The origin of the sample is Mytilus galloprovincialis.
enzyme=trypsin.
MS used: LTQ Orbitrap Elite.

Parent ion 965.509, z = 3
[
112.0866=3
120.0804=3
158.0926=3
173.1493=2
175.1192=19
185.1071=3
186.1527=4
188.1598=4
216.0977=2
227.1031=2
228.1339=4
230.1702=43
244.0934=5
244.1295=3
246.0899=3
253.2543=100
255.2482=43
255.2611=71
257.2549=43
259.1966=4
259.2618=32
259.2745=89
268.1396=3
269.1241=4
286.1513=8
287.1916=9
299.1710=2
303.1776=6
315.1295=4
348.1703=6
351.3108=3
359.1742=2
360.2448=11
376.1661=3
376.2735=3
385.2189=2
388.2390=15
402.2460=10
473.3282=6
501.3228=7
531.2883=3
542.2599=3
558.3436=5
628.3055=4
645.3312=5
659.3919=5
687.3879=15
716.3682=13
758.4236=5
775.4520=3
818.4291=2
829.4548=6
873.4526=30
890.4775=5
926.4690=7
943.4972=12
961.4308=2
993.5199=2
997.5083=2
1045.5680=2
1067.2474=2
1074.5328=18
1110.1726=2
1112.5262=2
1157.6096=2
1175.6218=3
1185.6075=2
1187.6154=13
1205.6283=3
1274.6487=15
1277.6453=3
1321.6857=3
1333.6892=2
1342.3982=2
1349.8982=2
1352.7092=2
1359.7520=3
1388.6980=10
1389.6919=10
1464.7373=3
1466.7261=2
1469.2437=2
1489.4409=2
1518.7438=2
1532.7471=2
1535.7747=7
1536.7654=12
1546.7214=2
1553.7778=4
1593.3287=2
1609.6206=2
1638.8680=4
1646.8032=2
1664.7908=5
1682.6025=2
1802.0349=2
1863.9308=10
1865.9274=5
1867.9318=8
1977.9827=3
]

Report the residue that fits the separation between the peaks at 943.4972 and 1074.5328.
A difference of 131.0356 is observed; it matches methionine (M), residue mass 131.0405.

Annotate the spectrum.
y_1 175.12
y_2 303.18
y_3 402.25
y_4 531.29
y_5 645.33
y_6 716.37
y_7 829.45
y_8 943.50
y_9 1074.53
y_10 1187.62
y_11 1274.65
y_12 1388.70
y_13 1535.77
y_14 1664.79
b_1 287.19
b_2 388.24
b_3 501.32
b_4 558.34
b_5 687.39
b_6 758.42
b_7 873.45
b_9 1359.75
y_1-NH3 158.09
y_2-NH3 286.15
y_3-NH3 385.22
y_5-NH3 628.31
y_8-NH3 926.47
y_13-NH3 1518.74
y_14-H2O 1646.80
a_1 259.20
a_2 360.24
a_3 473.33
a_5 659.39
internal NLA 299.17
internal ANE 315.13
internal IMN 359.17
Imm-R-NH3 112.09
Imm-F 120.08
intact tag 230.17
y_12 isotope 1389.69
y_13 isotope 1536.77

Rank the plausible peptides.
[+229.1629]-GTLGEADK[+229.1629]EFNSIMNLANEVQR 0.99

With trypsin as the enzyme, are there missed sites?
Uncut after K8; total 1.

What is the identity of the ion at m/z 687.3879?
The peak at m/z 687.3879 belongs to b_5, i.e. the first 5 residues (GTLGE), charge 1+.

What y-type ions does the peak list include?
y1, y2, y3, y4, y5, y6, y7, y8, y9, y10, y11, y12, y13 and y14.